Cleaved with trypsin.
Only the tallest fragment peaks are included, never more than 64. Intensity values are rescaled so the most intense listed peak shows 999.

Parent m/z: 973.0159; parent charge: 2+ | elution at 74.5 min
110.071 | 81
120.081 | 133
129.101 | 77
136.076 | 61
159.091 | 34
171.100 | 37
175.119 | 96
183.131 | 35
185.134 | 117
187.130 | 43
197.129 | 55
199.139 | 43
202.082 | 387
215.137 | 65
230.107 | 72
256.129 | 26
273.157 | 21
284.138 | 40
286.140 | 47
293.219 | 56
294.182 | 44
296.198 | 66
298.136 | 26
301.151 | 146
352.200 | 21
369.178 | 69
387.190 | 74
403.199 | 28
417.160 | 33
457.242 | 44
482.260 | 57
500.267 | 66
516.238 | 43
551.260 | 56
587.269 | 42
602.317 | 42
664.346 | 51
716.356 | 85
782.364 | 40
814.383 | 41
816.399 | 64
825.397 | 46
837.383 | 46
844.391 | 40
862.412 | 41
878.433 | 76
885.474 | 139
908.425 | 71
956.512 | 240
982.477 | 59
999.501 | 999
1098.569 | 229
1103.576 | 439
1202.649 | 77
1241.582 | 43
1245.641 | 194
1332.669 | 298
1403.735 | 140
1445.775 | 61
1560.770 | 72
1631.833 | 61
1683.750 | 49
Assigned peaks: 175.12 is y1, 602.32 is y5, 716.36 is y6, 999.50 is y8, 1098.57 is y9, 1245.64 is y10, 1332.67 is y11, 1445.78 is y12, 1560.77 is y13, 1631.83 is y14, 816.40 is y14^2, 215.14 is b2, 500.27 is b5, 982.48 is y8-NH3, 197.13 is b2-H2O, 296.20 is b3-H2O, 482.26 is b5-H2O, 284.14 is PW internal, 286.14 is VAD internal, 387.19 is TVAD internal, 120.08 is Imm-F, 159.09 is Imm-W
Best candidate: ITVADLSFVPWNNVVDR
Est. probability: 99%
Mods: none | Formula: C89H137N23O26 | Mass error: +3.5 ppm | Intensity explained: 48% | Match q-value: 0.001 | Neutral mass: 1944.017 Da | Order not fixed by the main ion series: I1-T2, P10-W11, N13-D16